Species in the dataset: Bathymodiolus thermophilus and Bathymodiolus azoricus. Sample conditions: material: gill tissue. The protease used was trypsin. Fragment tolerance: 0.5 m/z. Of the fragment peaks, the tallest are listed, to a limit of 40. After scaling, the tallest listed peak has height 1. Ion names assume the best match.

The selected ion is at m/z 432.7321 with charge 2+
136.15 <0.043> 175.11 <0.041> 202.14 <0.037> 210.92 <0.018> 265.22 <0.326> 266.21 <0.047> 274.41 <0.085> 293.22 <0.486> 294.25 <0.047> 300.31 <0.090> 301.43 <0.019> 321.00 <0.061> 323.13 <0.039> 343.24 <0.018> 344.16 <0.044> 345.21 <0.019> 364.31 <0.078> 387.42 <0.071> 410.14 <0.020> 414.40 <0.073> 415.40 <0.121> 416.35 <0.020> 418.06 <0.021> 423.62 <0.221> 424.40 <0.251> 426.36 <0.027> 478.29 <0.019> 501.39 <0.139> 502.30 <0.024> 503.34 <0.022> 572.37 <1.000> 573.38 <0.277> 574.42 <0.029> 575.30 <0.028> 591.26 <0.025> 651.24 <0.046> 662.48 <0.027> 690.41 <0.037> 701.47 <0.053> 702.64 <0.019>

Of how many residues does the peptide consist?
Peptide length = 7 residues.

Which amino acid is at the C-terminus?
It is arginine (R).

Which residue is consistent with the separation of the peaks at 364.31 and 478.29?
It works out to 113.98, which fits asparagine (N) (residue mass 114.04).

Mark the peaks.
y1 (175.11), y2 (274.41), y3 (387.42), y4 (501.39), y5 (572.37), y6 (701.47), b2 (293.22), b3 (364.31), b4 (478.29), b5 (591.26), b6 (690.41), a2 (265.22), a6 (662.48), precursor-H2O++ (423.62), y4 13C (502.30), y6 13C (702.64)

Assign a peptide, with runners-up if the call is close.
YEANIVR
Assignment confidence: 99%

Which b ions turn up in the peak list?
b2, b3, b4, b5 and b6.

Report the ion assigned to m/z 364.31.
At m/z 364.31: b3, corresponding to the first 3 residues (YEA), charge 1+.